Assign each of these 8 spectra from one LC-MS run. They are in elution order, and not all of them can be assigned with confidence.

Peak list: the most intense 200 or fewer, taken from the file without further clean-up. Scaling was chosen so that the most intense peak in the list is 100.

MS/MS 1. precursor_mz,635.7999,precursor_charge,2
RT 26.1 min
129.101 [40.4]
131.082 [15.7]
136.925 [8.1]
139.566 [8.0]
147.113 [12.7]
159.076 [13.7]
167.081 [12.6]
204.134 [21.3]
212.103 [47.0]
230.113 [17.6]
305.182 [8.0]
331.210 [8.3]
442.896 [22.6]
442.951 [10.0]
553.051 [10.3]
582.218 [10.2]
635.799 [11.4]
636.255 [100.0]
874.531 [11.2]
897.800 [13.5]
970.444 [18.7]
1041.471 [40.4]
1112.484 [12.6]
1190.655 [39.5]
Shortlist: {"ASAAGSDALAETGK plus a sodium ion in place of a proton (+21.982 Da), site not determined": "fairly high"}
Peak annotations: y1-H2O 129.101 | a2 131.082 | y1 147.113 | b2 159.076 | y2 204.134 | b3-H2O 212.103 | b3 230.113 | y3 305.182 | b7 582.218 | prec 2+ 635.799 | y10 970.444 | y11 1041.471

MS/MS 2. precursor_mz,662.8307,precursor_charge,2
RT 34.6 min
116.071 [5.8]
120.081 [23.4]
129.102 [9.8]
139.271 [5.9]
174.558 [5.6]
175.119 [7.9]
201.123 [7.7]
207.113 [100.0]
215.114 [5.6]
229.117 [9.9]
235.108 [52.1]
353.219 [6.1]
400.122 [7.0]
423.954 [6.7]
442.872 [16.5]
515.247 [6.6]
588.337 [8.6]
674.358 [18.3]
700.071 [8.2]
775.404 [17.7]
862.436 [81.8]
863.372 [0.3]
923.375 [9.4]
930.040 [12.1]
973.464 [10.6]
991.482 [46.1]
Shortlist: {"SFVESTSGVAAGGR": "fairly high"}
Precursor mass error: +3.7 ppm; Cleavage: one end was not made by the enzyme
Peak annotations: imm(F) 120.081 | y1 175.119 | internal-VE-CO 201.123 | a2 207.113 | y2-NH3 215.114 | internal-VE 229.117 | b2 235.108 | y8 674.358 | y9 775.404 | y10 862.436 | y11-H2O 973.464 | y11 991.482

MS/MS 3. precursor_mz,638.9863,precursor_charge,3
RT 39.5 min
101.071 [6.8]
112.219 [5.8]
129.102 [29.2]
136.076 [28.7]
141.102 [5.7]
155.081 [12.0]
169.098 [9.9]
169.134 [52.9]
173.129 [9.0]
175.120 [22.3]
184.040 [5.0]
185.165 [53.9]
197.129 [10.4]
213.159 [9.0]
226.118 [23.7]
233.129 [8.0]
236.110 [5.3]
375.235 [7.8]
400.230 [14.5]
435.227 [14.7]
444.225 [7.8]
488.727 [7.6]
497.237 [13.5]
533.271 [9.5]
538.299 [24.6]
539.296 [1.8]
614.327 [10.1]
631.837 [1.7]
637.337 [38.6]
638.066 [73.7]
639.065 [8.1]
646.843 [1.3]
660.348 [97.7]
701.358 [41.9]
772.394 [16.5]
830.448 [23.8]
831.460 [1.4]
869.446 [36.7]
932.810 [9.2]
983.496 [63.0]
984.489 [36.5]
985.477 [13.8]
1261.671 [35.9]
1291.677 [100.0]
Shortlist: {"TKDNSGQTVGGPAYYISR with an M+1 precursor": "fairly high"}
Peak annotations: imm(Q) 101.071 | imm(Y) 136.076 | y1 175.120 | internal-GPA 226.118 | y3 375.235 | y7 2+ 435.227 | y10-NH3 2+ 533.271 | y4 538.299 | y5 701.358 | y6 772.394 | y7 869.446 | y9 983.496

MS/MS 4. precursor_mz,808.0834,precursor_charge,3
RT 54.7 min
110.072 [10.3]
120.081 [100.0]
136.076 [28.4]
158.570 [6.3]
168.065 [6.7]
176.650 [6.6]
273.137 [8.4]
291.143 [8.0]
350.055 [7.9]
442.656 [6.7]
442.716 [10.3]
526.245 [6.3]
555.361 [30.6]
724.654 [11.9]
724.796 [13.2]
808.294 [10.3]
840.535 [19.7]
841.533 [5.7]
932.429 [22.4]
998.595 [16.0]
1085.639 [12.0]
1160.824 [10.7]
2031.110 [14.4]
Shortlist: {"HYGPAYATAVGTM(ox)SSAATLPVALR with an M+1 precursor": "fairly high"}
Peak annotations: imm(H) 110.072 | imm(Y) 136.076 | a2 273.137 | b5 526.245 | y5 555.361 | y8 840.535 | y8 isotope 841.533 | b9 932.429 | y10 998.595 | y11 1085.639

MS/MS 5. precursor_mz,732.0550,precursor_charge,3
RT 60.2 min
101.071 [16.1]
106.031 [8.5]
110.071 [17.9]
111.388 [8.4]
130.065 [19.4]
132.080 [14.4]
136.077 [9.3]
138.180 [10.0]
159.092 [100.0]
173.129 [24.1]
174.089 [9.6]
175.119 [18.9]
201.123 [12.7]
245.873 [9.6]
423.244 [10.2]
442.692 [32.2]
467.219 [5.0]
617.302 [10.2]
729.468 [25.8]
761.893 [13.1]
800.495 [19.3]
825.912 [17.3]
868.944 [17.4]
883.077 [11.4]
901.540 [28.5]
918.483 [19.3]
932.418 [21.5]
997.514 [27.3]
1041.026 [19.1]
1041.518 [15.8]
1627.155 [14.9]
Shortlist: {"LSGTVSQNVDAQATATLQVLR, carrying a sodium ion in place of a proton (+21.982 Da) at an undetermined site": "low"}
Peak annotations: imm(Q) 101.071 | a2 173.129 | y1 175.119 | b2 201.123 | y6 729.468 | y7 800.495 | y16 2+ 868.944 | y8 901.540 | y17 2+ 918.483 | y19 2+ 997.514 | y20 2+ 1041.026

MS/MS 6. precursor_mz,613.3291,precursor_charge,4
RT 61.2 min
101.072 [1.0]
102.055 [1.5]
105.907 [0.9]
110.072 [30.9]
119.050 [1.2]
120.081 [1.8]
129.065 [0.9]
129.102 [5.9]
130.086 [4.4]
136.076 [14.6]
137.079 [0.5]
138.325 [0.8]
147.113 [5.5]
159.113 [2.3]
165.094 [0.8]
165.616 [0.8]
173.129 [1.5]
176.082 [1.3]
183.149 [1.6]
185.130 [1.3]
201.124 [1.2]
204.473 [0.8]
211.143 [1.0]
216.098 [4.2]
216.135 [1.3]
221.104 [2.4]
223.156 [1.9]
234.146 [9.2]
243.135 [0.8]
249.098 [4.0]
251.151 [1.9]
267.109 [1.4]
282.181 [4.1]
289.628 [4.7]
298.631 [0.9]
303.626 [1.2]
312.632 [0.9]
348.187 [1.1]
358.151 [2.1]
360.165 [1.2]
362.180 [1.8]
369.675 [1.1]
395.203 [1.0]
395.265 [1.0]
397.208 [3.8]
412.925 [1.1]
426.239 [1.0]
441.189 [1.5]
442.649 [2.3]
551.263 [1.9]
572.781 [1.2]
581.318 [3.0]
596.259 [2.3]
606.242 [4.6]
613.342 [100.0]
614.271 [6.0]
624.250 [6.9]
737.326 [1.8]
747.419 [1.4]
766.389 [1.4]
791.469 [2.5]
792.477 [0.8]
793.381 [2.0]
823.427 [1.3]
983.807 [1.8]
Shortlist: {"EHGYHLVSVGTVHIEPLALYSK with an M+1 precursor": "fairly high"}
Peak annotations: a1 102.055 | imm(H) 110.072 | y1-H2O 129.102 | y1-NH3 130.086 | imm(Y) 136.076 | imm(Y) isotope 137.079 | y1 147.113 | internal-TV-CO 173.129 | internal-PL-CO 183.149 | internal-LA 185.130 | internal-TV 201.124 | internal-PL 211.143 | y2-H2O 216.135 | internal-HL-CO 223.156 | y2 234.146 | internal-IE 243.135 | b2-H2O 249.098 | internal-HL 251.151 | b2 267.109 | internal-PLA 282.181 | b5-H2O 2+ 303.626 | b5 2+ 312.632 | internal-HGY 358.151 | b6-H2O 2+ 360.165 | internal-GTVH 395.203 | internal-PLAL 395.265 | y3 397.208 | y5 581.318 | a5 596.259 | b5-H2O 606.242 | b5 624.250 | b6 737.326 | y7 791.469 | y7 isotope 792.477

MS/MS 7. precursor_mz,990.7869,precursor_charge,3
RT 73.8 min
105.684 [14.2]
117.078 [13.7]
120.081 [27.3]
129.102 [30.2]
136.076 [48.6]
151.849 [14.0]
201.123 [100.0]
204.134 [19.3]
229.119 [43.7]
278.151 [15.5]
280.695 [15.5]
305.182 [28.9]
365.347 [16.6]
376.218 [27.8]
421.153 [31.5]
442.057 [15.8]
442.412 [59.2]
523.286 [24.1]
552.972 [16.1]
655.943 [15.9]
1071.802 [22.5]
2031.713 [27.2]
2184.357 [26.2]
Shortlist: {"DIAPYC(cam)PQNFESLTYADSNM(ox)LFATGK with an M+1 precursor": "low"}
Peak annotations: imm(F) 120.081 | y1-H2O 129.102 | imm(Y) 136.076 | a2 201.123 | y2 204.134 | b2 229.119 | y3 305.182 | y4 376.218 | internal-PYC(cam) 421.153 | y5 523.286

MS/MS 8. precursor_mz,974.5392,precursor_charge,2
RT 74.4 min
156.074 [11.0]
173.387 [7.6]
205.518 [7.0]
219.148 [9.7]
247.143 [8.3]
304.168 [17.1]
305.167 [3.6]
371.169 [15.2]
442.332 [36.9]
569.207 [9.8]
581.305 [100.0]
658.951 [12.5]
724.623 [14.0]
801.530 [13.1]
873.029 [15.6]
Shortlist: {"VFGLNPGIGLAAGSIPLTGGH": "fairly high"}
Precursor mass error: +3.1 ppm; Cleavage: one end was not made by the enzyme
Peak annotations: y1 156.074 | a2 219.148 | b2 247.143 | b3 304.168 | y4 371.169 | y6 581.305

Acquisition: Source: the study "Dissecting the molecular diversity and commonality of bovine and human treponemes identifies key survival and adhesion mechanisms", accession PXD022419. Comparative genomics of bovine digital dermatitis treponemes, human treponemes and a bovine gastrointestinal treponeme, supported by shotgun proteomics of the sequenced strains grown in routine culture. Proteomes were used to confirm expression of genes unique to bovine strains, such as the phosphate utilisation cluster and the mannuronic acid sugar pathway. Experimental condition: material: cell pellet. Cleavage enzyme: trypsin. Recorded on Q Exactive.